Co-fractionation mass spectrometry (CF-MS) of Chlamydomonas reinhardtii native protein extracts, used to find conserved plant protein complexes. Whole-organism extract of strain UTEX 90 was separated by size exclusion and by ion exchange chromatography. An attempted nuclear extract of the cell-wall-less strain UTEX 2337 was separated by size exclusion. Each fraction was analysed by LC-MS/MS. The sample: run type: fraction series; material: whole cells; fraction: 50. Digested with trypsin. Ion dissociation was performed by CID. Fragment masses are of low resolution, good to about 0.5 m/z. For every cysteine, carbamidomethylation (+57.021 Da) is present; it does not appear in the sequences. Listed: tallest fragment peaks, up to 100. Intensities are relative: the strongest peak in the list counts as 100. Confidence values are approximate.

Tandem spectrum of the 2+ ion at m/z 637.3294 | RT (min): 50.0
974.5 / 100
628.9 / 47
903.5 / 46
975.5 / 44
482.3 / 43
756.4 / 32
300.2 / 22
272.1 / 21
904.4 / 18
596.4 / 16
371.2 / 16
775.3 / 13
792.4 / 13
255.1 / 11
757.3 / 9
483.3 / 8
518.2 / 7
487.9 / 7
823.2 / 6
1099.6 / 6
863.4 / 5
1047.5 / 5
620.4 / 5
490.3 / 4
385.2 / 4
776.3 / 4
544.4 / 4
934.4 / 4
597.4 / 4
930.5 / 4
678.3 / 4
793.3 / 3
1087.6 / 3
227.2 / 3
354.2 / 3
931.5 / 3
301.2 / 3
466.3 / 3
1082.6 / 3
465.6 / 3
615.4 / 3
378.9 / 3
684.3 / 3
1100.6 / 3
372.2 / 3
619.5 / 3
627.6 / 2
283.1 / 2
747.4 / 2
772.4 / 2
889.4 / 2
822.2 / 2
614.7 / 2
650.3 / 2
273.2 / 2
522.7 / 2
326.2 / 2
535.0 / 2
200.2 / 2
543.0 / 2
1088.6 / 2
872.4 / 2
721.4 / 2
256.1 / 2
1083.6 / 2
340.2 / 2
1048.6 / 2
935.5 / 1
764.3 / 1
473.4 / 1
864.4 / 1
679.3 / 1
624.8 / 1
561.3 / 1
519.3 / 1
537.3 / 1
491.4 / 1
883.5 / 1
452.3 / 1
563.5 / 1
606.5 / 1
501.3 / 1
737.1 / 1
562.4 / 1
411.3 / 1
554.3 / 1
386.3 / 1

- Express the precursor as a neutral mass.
  1272.644 Da, calculated as (m/z − 1.00728) × 2.

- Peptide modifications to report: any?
  No.

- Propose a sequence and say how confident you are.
  WLAFCNPPLR (99%)

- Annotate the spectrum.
  y8+ (974.5); y7+ (903.5); y8+ M+1 (975.5); y4+ (482.3); y6+ (756.4); b2+ (300.2); a2+ (272.1); y7+ M+1 (904.4); y5+ (596.4); b3+ (371.2); b6-NH3+ (775.3); b6+ (792.4); y6+ M+1 (757.3); y4+ M+1 (483.3); b4+ (518.2); y8++ (487.9); b9+ (1099.6); a4+ (490.3); y3+ (385.2); b6-NH3+ M+1 (776.3); y9++ (544.4); y5+ M+1 (597.4); b5+ (678.3); b6+ M+1 (793.3); y9+ (1087.6); b9-NH3+ (1082.6); y6++ (378.9); b9+ M+1 (1100.6); b3+ M+1 (372.2); b7+ (889.4); a5+ (650.3); y9+ M+1 (1088.6); b9-NH3+ M+1 (1083.6); b5+ M+1 (679.3); b4+ M+1 (519.3); y3+ M+1 (386.3)

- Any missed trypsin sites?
  Zero.